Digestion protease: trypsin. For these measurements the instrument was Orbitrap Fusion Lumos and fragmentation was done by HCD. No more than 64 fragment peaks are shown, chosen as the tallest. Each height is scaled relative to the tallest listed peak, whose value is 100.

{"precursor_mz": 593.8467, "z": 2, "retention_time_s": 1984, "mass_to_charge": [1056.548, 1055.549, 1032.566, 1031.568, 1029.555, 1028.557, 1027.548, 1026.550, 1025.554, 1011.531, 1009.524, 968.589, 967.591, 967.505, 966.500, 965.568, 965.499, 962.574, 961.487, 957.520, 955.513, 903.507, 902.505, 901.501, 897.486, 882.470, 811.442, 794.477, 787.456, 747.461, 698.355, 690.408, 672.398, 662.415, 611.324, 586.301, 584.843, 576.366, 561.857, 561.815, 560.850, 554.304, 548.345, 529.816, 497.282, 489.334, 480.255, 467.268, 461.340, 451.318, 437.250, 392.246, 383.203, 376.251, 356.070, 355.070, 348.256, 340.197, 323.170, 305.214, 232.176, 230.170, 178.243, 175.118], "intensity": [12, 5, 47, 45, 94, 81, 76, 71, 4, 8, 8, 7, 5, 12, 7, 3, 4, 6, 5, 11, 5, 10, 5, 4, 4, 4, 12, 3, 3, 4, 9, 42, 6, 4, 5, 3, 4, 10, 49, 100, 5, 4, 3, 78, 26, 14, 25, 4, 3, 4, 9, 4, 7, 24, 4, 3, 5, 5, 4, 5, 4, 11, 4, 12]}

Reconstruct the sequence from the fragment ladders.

Precursor at m/z 593.8467 and 2+, hence neutral mass 1185.679 Da.

y series from the C-terminal end, starting value H2O + H+ (19.018):
y1 175.118: +156.100 = R
y(n) 497.282: +322.164 = an unread stretch
y(n) 611.324: +114.042 = N
y(n) 698.355: +87.031 = S
y(n) 811.442: +113.087 = L/I
From the final y ion to the full peptide (MH+): 375.24 = A with the terminal +304.21

Stepping through the b ions from the N-terminus, beginning from a proton (1.007):
b1 376.251: +375.244 = A with the terminal +304.21
b2 489.334: +113.083 = L/I
b3 576.366: +87.032 = S
b4 690.408: +114.042 = N
b5 787.456: +97.048 = P
From the last b ion to the whole peptide (MH+ - H2O): 381.22 = an unread stretch

From b 787.456, y 175.118 and the neutral mass: 225.12 = a gap that fits P + Q (order open)

These steps get as far as (+304.21)-ALSNP<gap 225.12>R, leaving the gaps open. L stands for leucine or isoleucine, which have the same mass.

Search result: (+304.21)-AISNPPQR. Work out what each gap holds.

225.12 Da is PQ, whose residues add up to 225.111.
The whole peptide comes to 1185.679 Da, against 1185.679 measured.

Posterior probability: 99%
What each peak is: {"y1": 175.12, "y4": 497.28, "y5": 611.32, "y6": 698.36, "y7": 811.44, "b1": 376.25, "b2": 489.33, "b3": 576.37, "b4": 690.41, "b5": 787.46, "y3-17": 383.20, "y4-17": 480.26, "b4-18": 672.40, "a1": 348.26, "a2": 461.34, "a4": 662.42, "precursor-18(2+)": 584.84, "tag ion": 305.21}